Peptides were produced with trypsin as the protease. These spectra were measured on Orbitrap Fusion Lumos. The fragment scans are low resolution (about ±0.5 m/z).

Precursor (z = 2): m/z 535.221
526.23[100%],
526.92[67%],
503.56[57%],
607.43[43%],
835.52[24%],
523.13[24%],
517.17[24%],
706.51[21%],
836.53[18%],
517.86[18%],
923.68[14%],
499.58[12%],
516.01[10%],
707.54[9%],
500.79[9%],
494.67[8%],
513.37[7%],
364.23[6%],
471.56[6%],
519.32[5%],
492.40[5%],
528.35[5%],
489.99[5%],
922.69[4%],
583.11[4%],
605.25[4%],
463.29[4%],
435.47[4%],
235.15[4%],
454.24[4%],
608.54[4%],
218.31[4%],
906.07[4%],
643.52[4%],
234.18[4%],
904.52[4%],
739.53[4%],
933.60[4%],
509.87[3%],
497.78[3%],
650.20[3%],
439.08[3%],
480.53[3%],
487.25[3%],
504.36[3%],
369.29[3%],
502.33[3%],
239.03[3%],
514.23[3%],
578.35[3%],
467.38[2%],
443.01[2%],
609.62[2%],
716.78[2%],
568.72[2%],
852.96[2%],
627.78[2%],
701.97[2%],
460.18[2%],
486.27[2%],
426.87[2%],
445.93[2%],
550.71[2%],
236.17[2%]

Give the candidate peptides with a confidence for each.
M[Oxidation]SEVDEESK, 0.99

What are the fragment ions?
ion	m/z
y(2)	234.18
b(2)	235.15
b(3)	364.23
b(4)	463.29
y(4)	492.40
p-H2O++	526.23
b(5)	578.35
y(5)	607.43
y(5) 13C	608.54
y(6)	706.51
y(7)	835.52
y(8)-H2O	904.52
y(8)	922.69
b(8)	923.68

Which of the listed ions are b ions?
b2, b3, b4, b5 and b8.

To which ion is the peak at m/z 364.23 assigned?
The peak at m/z 364.23 belongs to b(3), i.e. the first 3 residues (MSE), charge 1+.